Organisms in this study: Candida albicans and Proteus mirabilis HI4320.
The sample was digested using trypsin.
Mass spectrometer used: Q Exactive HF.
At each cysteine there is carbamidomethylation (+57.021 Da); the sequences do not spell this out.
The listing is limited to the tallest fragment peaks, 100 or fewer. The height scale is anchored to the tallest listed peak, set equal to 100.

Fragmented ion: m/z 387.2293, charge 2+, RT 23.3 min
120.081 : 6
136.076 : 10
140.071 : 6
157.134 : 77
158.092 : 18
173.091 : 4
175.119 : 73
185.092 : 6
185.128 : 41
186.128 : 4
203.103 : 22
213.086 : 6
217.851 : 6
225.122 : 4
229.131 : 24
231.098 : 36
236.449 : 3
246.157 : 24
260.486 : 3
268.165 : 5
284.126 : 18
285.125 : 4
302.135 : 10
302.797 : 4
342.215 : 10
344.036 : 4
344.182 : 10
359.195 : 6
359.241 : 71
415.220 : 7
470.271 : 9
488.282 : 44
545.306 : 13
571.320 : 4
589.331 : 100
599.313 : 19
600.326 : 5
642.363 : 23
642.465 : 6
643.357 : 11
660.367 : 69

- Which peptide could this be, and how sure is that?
  LATEIAR (99%)

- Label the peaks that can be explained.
  * 175.119 = y1 +R
* 246.157 = y2 +A
* 359.241 = y3 +I
* 488.282 = y4 +E
* 589.331 = y5 +T
* 660.367 = y6 +A
* 185.128 = b2 +LA
* 415.220 = b4 +TE
* 158.092 = y1-NH3
* 229.131 = y2-NH3
* 342.215 = y3-NH3
* 470.271 = y4-H2O
* 571.320 = y5-H2O
* 642.363 = y6-H2O
* 268.165 = b3-H2O
* 157.134 = a2
* 173.091 = int. AT
* 203.103 = int. TE-CO
* 213.086 = int. TE-H2O
* 231.098 = int. TE
* 284.126 = int. ATE-H2O
* 302.135 = int. ATE
* 344.182 = int. TEI

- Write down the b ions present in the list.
  b2 and b4.

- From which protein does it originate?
  Large ribosomal subunit protein uL13 (rplM, B4EXL9, Proteus mirabilis), residues 28 to 34.